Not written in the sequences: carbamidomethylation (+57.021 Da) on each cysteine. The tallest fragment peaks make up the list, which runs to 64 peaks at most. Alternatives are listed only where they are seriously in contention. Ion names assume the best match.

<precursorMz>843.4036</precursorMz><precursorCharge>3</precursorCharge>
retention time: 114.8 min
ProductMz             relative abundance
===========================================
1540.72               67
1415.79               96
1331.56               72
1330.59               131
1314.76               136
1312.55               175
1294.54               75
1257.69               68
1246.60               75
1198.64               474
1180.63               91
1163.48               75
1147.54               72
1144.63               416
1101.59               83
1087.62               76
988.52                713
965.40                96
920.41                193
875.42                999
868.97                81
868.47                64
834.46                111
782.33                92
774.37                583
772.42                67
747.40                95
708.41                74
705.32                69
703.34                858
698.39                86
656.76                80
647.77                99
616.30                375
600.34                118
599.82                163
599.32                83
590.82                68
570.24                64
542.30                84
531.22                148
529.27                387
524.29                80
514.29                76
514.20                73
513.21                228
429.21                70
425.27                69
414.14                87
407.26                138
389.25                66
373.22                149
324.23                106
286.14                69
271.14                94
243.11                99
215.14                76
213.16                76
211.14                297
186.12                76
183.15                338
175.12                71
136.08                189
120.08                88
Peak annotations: 120.08 Imm-F, 136.08 Imm-Y, 175.12 y1, 183.15 int. PI-CO, 211.14 int. PI, 215.14 int. LT, 271.14 int. GNV, 324.23 int. PIL, 414.14 b4-H2O, 429.21 y9-H2O^2, 513.21 b5-H2O, 529.27 y5, 531.22 b5, 542.30 y11-H2O^2, 570.24 b6-H2O, 590.82 y12-H2O^2, 599.82 y12^2, 616.30 y6, 703.34 y7, 774.37 y8, 875.42 y9, 965.40 b9, 988.52 y10, 1101.59 y11, 1180.63 y12-H2O, 1198.64 y12, 1312.55 b12-H2O, 1540.72 b14
First choice: EMGNVGFTEYTTPILTASSPEGAR - 0.90
PTMs: none; Chemical formula: C109H170N28O39S; Calculated monoisotopic mass: 2527.1901 Da; Precursor mass error: -0.4 ppm; Share of listed intensity explained: 66%; Backbone bonds with an ion: 11 of 23

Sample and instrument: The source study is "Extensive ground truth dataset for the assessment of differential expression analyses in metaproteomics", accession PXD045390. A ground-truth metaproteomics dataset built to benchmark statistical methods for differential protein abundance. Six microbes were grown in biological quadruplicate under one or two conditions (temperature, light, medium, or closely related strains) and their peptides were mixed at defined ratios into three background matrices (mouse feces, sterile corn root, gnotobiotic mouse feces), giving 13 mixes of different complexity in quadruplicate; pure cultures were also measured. Enzyme: trypsin. Instrument = Orbitrap Exploris 480; fragmentation = HCD.